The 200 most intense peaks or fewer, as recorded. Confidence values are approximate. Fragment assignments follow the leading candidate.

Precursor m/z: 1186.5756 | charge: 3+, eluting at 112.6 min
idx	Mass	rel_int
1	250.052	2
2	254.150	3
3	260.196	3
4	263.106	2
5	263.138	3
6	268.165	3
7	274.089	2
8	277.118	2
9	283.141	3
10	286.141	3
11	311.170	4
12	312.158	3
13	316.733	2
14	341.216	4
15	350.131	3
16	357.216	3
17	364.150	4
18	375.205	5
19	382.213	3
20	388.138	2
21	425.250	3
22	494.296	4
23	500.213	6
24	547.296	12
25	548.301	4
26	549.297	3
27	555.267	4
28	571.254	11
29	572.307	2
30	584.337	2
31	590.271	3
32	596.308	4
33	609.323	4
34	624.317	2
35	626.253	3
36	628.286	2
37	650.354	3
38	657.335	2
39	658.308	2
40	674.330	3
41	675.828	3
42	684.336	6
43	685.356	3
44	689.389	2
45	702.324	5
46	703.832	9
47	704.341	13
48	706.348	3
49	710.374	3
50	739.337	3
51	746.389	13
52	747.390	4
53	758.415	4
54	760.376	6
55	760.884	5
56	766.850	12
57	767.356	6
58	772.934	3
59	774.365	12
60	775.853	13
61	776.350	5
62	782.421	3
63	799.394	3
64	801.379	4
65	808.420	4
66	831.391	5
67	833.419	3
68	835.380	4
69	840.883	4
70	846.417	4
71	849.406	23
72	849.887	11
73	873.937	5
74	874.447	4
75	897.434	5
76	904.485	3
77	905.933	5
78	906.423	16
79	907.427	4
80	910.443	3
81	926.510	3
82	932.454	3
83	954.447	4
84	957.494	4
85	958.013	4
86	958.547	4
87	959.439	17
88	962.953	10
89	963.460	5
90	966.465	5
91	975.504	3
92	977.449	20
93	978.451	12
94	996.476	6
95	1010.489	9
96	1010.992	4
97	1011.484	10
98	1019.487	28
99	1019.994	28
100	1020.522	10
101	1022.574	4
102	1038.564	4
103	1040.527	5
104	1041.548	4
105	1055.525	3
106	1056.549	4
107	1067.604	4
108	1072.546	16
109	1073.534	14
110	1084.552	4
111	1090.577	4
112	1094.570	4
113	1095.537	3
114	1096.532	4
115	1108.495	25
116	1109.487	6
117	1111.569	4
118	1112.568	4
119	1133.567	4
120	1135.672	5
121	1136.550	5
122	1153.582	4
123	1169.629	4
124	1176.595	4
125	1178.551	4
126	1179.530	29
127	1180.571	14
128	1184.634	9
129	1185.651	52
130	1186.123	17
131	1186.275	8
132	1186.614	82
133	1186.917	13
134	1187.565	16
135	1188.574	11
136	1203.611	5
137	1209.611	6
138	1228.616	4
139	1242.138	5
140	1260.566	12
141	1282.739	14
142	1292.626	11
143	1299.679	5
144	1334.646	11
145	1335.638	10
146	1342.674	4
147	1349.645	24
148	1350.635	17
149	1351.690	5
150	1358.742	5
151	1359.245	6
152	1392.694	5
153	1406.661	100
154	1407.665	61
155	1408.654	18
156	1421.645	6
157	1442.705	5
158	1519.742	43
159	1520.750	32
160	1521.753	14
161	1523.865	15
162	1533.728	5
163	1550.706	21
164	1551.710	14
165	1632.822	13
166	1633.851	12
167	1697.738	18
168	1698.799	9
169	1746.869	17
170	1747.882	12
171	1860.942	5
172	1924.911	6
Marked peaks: 260.196 is y2, 263.106 is int(DF), 277.118 is int(EF), 341.216 is int(LNL), 357.216 is b3, 364.150 is int(FSE), 375.205 is int(FLN), 494.296 is y4, 555.267 is b5-NH3, 572.307 is b5, 590.271 is y10 2+, 609.323 is y5, 702.324 is b13-H2O 2+, 703.832 is y13 2+, 746.389 is y6, 747.390 is y6 M+1, 760.376 is y14 2+, 760.884 is y14 2+ M+1, 766.850 is b14-H2O 2+, 767.356 is b14-H2O 2+ M+1, 774.365 is b7, 775.853 is b14 2+, 776.350 is b14 2+ M+1, 808.420 is y15-NH3 2+, 831.391 is b8, 840.883 is b15-NH3 2+, 873.937 is y16 2+, 897.434 is b16-NH3 2+, 905.933 is b16 2+, 906.423 is y7, 907.427 is y7 M+1, 954.447 is b17-NH3 2+, 959.439 is b9, 962.953 is b17 2+, 963.460 is b17 2+ M+1, 977.449 is y8, 978.451 is y8 M+1, 1010.489 is b18-H2O 2+, 1010.992 is b18-H2O 2+ M+1, 1019.487 is b18 2+, 1019.994 is b18 2+ M+1, 1072.546 is b10, 1095.537 is b20-H2O 2+, 1108.495 is y9, 1176.595 is y21-H2O 2+, 1179.530 is y10, 1180.571 is p-NH3 3+, 1292.626 is y11, 1334.646 is b12, 1335.638 is b12 M+1, 1349.645 is y12, 1406.661 is y13, 1407.665 is y13 M+1, 1421.645 is b13, 1519.742 is y14, 1520.750 is y14 M+1, 1521.753 is y14 M+2, 1550.706 is b14, 1551.710 is b14 M+1, 1632.822 is y15, 1697.738 is b15, 1746.869 is y16, 1747.882 is y16 M+1, 1924.911 is b17
Candidate peptides:
1. KLDTNSDGQLDFSEFLNLIGGLAMAC[+57.0215]HDSFLK selected as M+1	90%
Mods: carbamidomethylation on C26 | Calculated mass: 3555.7014 Da | Share of listed intensity explained: 53% | Protein match: Protein S100-A11 (S100A11, P31949) | Location: 66-97 | Neutral mass: 3556.705 Da (M+1 peak)

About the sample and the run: Material from Homo sapiens was analysed. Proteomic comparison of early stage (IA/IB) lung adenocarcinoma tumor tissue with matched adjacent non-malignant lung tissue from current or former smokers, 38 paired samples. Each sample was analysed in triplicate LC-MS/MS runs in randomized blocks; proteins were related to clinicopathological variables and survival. Sample conditions: material: lung tissue; clinical group: adjacent non-malignant lung tissue; method: nanoLC-MS/MS, Q Exactive Plus, data-dependent, label-free. Proteins were cut into peptides with trypsin. Fragmentation was carried out by HCD.